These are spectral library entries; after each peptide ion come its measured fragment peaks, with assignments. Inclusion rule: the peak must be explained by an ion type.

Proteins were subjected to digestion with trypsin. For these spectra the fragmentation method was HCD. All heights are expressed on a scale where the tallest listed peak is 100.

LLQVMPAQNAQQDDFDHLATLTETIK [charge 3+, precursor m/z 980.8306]
101.07 59 imm(Q)
104.05 8 imm(M)
110.07 15 imm(H)
120.08 12 imm(F)
129.10 17 y1-18
130.09 10 y1-17
141.10 7 PA-28 internal
145.10 23 AT-28 internal
147.11 20 y1
155.08 8 AT-18 internal
169.10 7 PA internal
173.09 14 AT internal
187.14 5 TL-28 internal
199.18 38 a2
200.10 5 AQ internal
200.14 31 QV-28 internal
215.14 5 TL internal
227.18 29 b2
228.13 27 QV internal
231.12 7 VM internal
242.15 21 LQ internal
260.20 7 y2
297.16 25 PAQ internal
314.15 7 AQN internal
341.22 17 LQV internal
344.20 8 y6-17^2
355.23 100 b3
359.18 11 QVM internal
361.24 12 y3
411.20 12 PAQN internal
426.31 9 a4
454.30 35 b4
472.26 7 LQVM internal
482.24 15 PAQNA internal
490.29 8 y4
585.34 8 b5
591.34 15 y5
610.30 9 PAQNAQ internal
704.42 10 y6
805.47 16 y7
876.50 26 y8
929.45 9 y16-17^2
973.48 10 y17^2
989.59 13 y9
1030.50 14 y18^2
1086.02 15 y19-17^2
1094.53 7 y19^2
1126.65 17 y10
1130.05 11 y20^2
1169.57 13 y21-18^2
1170.06 29 y21-17^2
1178.58 94 y21^2
1235.59 7 y22-17^2
1241.68 8 y11
1244.09 26 y22^2
1293.63 5 y23^2
1388.74 9 y12
1503.77 11 y13
1618.80 12 y14
1746.86 7 y15
Certainty: secure, 99%

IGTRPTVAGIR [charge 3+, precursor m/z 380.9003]
112.09 3 imm(R-17)
141.07 2 GT-18 internal
143.12 3 a2
158.09 3 y1-17
159.08 2 GT internal
171.11 3 b2
175.12 9 y1
271.18 1 y2-17
299.69 1 y6-18^2
315.18 7 GTR internal
328.20 1 y3-17
345.23 5 y3
357.22 3 y7^2
416.26 9 y4
426.76 4 y8-17^2
435.27 2 y8^2
485.79 9 y9^2
505.30 7 y10-18^2
514.30 100 y10^2
515.33 1 y5
598.37 1 y6-18
608.35 2 b6-18
616.38 2 y6
626.36 2 b6
713.43 21 y7
825.50 4 a9
852.51 1 y8-17
853.49 2 b9
Certainty: secure, 99%